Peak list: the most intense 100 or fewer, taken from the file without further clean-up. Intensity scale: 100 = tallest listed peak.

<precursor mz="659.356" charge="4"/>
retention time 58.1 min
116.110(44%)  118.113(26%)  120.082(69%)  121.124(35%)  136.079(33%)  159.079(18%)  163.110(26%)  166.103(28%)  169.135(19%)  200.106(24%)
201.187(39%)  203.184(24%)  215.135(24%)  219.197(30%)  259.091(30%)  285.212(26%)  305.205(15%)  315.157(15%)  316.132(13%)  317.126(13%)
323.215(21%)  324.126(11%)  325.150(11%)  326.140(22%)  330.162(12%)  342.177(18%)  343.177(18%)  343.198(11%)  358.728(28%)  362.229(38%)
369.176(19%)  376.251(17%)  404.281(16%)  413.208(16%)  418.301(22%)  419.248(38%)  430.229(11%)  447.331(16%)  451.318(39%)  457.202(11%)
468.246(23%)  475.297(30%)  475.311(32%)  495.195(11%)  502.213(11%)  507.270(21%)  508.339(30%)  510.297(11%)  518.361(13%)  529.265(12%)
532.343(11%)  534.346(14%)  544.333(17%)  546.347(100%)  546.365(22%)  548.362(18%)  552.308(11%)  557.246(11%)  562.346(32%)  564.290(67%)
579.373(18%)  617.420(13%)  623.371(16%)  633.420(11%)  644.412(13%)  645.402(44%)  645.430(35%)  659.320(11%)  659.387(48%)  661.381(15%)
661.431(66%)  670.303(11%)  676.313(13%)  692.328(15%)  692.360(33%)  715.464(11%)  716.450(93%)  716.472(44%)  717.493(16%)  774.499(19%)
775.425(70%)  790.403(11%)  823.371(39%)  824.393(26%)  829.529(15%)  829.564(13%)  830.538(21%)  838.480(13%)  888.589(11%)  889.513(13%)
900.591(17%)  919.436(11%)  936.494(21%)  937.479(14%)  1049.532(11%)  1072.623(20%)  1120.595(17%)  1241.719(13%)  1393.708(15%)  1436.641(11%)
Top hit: (+304.21)-GLAVAIAQNVDTGAILMQGFANR (secure)
Mods: an iTRAQ 8-plex tag on the N-terminus
Chemical formula: C108[13C]7H192N33[15N]O34S
Theoretical neutral mass: 2633.4266 Da
Cleavages seen: 12 of 22
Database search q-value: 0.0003
Measured neutral mass: 2633.395 Da
Order taken from the database: Q8-V10, D11-G13, A14-M17, F20-R23
Peaks accounted for:
546.347 → b_3
716.450 → b_5
564.290 → y_5
116.110 → reporter
362.229 → b_1
645.430 → b_4
692.360 → y_6
475.311 → b_2
118.113 → reporter
507.270 → y_4
342.177 → QNV internal
900.591 → b_7
1120.595 → y_10
447.331 → a_2
829.529 → b_6
1393.708 → y_13
317.126 → MQG internal
518.361 → a_3
343.198 → TGAI internal
919.436 → y_8-NH3
457.202 → QNVD internal

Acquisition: This sample is of Arachis hypogaea origin. Recorded for this sample: run type: fraction series; material: shell; extract: high-pH reversed-phase peptide fraction; itraq channels: mixed treatment conditions. The proteins had been digested by trypsin. Instrument: TripleTOF 5600.